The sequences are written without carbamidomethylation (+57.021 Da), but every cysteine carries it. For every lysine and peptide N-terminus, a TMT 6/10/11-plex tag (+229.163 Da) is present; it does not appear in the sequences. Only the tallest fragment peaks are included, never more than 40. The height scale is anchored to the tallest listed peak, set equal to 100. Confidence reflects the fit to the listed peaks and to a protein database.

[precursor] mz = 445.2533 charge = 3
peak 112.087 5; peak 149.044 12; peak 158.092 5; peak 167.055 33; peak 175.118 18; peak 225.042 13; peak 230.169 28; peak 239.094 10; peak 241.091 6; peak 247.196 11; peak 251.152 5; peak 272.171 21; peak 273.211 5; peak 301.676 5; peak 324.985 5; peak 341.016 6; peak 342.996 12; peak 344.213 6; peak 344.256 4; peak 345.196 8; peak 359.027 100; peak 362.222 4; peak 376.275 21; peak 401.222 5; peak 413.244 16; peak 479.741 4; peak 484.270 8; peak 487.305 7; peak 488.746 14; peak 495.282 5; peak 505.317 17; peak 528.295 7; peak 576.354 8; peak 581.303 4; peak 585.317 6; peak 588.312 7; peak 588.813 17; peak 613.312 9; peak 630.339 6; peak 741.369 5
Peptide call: DREQAEK
Confidence: 0.99
Other contenders: none
Theoretical neutral mass: 1332.7403 Da
Matched intensity: 28%
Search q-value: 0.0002
Measured neutral mass: 1332.738 Da
Residues whose order the peaks leave open: none
Assignments:
peak 112.087 5 = imm. R-NH3; peak 149.044 12 = ?; peak 158.092 5 = ?; peak 167.055 33 = ?; peak 175.118 18 = ?; peak 225.042 13 = ?; peak 230.169 28 = intact tag; peak 239.094 10 = ?; peak 241.091 6 = ?; peak 247.196 11 = ?; peak 251.152 5 = b2(2+); peak 272.171 21 = ?; peak 273.211 5 = ?; peak 301.676 5 = ?; peak 324.985 5 = ?; peak 341.016 6 = ?; peak 342.996 12 = ?; peak 344.213 6 = ?; peak 344.256 4 = ?; peak 345.196 8 = b1; peak 359.027 100 = ?; peak 362.222 4 = ?; peak 376.275 21 = y1; peak 401.222 5 = ?; peak 413.244 16 = ?; peak 479.741 4 = b6(2+); peak 484.270 8 = b2-NH3; peak 487.305 7 = y2-H2O; peak 488.746 14 = ?; peak 495.282 5 = y6(2+); peak 505.317 17 = y2; peak 528.295 7 = ?; peak 576.354 8 = y3; peak 581.303 4 = ?; peak 585.317 6 = ?; peak 588.312 7 = ?; peak 588.813 17 = ?; peak 613.312 9 = b3-NH3; peak 630.339 6 = b3; peak 741.369 5 = b4-NH3

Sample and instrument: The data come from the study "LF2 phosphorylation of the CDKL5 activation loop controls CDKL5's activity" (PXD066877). Source species: Chlamydomonas reinhardtii. Sample conditions: method: TMT 6-plex, Q Exactive Plus. The digest was prepared with trypsin. The spectra were recorded with HCD fragmentation.